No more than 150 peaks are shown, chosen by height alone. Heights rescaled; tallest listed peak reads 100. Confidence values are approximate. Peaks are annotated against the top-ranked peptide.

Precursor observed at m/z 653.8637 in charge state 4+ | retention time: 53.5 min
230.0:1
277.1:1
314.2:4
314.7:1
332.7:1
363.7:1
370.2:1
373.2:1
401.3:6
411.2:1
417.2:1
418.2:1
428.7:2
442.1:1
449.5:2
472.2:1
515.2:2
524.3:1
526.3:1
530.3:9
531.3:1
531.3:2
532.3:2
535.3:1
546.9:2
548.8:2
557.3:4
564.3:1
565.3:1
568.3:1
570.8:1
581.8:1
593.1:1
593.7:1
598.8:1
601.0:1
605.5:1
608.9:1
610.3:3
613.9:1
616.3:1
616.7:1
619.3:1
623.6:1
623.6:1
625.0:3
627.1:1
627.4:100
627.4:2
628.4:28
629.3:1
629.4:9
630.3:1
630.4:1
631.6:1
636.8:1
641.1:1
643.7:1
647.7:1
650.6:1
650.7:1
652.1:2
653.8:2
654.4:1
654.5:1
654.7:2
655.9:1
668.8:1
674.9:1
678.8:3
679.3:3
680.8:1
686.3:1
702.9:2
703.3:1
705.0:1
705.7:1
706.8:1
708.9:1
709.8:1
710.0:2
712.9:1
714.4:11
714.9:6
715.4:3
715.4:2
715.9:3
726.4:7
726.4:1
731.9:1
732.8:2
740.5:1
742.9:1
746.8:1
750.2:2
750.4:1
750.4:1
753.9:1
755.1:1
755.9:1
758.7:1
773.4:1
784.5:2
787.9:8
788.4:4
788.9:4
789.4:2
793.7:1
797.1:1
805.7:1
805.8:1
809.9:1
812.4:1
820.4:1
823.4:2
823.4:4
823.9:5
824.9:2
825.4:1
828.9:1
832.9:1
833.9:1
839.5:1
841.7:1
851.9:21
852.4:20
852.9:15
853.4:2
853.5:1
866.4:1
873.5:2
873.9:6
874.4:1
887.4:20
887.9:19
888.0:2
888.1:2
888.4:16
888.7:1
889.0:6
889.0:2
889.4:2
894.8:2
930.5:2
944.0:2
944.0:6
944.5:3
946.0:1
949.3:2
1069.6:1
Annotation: 401.3 = y3+, 530.3 = y4+, 627.4 = y5+, 314.2 = y5++, 726.4 = y6+, 714.4 = b13++, 787.9 = b14++, 823.4 = b15++, 851.9 = b16++, 887.4 = b17++, 944.0 = b18++, 610.3 = y5-NH3+, 531.3 = y4+ iso1
Sequence: VSEVFHGRLAM[+15.9949]LAFAGALVPELLR
Confidence: very high, 99%
Lower-ranked matches: nothing close
Modified residues: oxidation on M11; Calculated monoisotopic mass: 2611.4308 Da; Error: -2.0 ppm; Matched intensity: 38%; Backbone bonds with an ion: 9 of 23; Neutral mass: 2611.426 Da

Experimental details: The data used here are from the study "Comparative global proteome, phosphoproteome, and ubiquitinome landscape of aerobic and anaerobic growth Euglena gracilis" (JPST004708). The sample is from Euglena gracilis. Sample details: strain: NIES-48; material: cells; treatment: aerobic; medium: nitrogen-free modified Cramer-Myers medium pH 3.5; extract: K-epsilon-GG ubiquitin remnant peptide enrichment; method: timsTOF HT, 60 min gradient, DDA. Enzyme used for proteolysis: trypsin. Low-resolution MS/MS; allow 0.5 m/z on fragment masses.